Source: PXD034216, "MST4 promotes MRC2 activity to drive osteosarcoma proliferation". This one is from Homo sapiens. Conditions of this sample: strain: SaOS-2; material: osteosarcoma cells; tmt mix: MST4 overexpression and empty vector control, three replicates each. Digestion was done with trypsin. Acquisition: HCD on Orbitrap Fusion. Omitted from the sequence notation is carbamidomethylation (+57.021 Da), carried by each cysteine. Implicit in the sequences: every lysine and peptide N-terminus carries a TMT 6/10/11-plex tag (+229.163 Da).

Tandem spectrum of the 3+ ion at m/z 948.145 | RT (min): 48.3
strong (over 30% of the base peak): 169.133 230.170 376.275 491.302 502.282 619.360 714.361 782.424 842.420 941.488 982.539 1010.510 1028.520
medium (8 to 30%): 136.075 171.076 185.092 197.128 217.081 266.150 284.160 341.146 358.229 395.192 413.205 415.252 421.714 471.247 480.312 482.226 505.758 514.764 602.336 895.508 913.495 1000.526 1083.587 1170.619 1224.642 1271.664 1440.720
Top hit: QGSPDQVSPVSEMTSTSLYQDK
P(correct): 99%
PTMs: only the fixed ones; Theoretical neutral mass: 2841.4108 Da; Intensity explained: 92%; Bonds covered: 18 of 21; From protein: Microtubule-associated protein 1B (MAP1B, P46821); Protein positions: 1436-1457; Residues whose order the peaks leave open: P4-D5, P9-V10, S11-E12
Annotation: 136.075 is imm Y, 169.133 is int PV-CO, 185.092 is int SP, 197.128 is int PV, 217.081 is int SE, 230.170 is tag ion, 266.150 is int VSP-H2O, 284.160 is int VSP, 341.146 is int PDQ, 358.229 is b1, 376.275 is y1, 413.205 is int PVSE, 415.252 is b2, 491.302 is y2, 502.282 is b3, 602.336 is y3-NH3, 619.360 is y3, 714.361 is b5, 782.424 is y4, 842.420 is b6, 895.508 is y5, 913.495 is a7, 941.488 is b7, 982.539 is y6, 1000.526 is a8, 1010.510 is b8-H2O, 1028.520 is b8, 1083.587 is y7, 1170.619 is y8, 1224.642 is b10, 1271.664 is y9, 1440.720 is b12